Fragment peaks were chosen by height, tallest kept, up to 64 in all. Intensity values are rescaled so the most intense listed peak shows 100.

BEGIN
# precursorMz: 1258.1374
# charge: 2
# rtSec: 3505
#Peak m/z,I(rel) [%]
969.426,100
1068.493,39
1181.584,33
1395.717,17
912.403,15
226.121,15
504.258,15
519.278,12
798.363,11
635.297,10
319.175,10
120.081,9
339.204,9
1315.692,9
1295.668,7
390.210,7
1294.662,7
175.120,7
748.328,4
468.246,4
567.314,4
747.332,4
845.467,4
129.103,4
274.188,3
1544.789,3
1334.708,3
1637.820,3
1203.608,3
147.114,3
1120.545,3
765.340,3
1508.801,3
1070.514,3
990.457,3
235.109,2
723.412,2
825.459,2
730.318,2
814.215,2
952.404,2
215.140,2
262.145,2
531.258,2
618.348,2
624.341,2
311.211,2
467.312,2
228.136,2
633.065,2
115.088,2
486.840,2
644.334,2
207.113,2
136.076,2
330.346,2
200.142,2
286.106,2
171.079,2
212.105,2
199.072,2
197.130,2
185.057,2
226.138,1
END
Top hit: SESFSNLLEITLLVGNYMNAGSR 99%
Formula: C109H175N29O37S | Theoretical neutral mass: 2514.2424 Da | Precursor mass error: +7.1 ppm | Backbone bonds with an ion: 15 of 22 | Protein: Protein diaphanous homolog 1 (DIAPH1, O60610) | Location: 970-992 | Species: Homo sapiens | Measured neutral mass: 2514.260 Da
Assigned peaks:
969.426 → y9
1068.493 → y10
1181.584 → y11
1395.717 → y13
912.403 → y8
504.258 → y5
798.363 → y7
635.297 → y6
319.175 → y3
120.081 → imm(F)
1295.668 → y12 iso1
390.210 → y4
1294.662 → y12
175.120 → y1
748.328 → b7-17
747.332 → b7-18
1334.708 → b12
1637.820 → y15
1203.608 → b11-18
1120.545 → b10
765.340 → b7
1508.801 → y14
990.457 → b9-17
235.109 → int. SF
952.404 → y9-17
215.140 → int. IT
228.136 → int. NL
207.113 → int. SF-28
136.076 → imm(Y)
200.142 → int. NL-28
286.106 → b3-18
199.072 → b2-18
197.130 → int. IT-18

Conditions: Species of origin: Homo sapiens. Proteins were proteolysed with trypsin. The peptide ions were fragmented by HCD.